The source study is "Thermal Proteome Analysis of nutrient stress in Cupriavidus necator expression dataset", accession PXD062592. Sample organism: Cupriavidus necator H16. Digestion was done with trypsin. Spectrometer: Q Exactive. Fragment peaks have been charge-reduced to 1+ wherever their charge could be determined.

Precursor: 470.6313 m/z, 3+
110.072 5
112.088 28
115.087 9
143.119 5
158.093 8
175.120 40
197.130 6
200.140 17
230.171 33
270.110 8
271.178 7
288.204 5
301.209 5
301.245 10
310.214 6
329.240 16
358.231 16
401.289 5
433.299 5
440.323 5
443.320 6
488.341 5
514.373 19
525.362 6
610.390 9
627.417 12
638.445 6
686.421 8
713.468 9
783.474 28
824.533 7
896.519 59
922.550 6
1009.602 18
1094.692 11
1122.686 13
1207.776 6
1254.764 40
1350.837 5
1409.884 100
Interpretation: (tmt)-AGIRPGDIILR
Reliability: 0.99
Modified residues: a TMT 6/10/11-plex tag on the N-terminus
Calculated mass: 1408.8717 Da
Error: +0.2 ppm
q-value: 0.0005
Organism: Cupriavidus necator
Order not shown by the fragments: I3-R4, G6-D7
Annotated peaks: 112.088 (immonium R-NH3), 158.093 (y1-NH3), 175.120 (y1), 230.171 (tag ion), 270.110 (internal PGD), 271.178 (y2-NH3), 288.204 (y2), 301.209 (b1), 358.231 (b2), 401.289 (y3), 443.320 (a3), 514.373 (y4), 610.390 (b4-NH3), 627.417 (b4), 686.421 (y6), 783.474 (y7), 896.519 (b7), 922.550 (y8-NH3), 1009.602 (b8), 1094.692 (a9), 1122.686 (b9), 1409.884 (prec)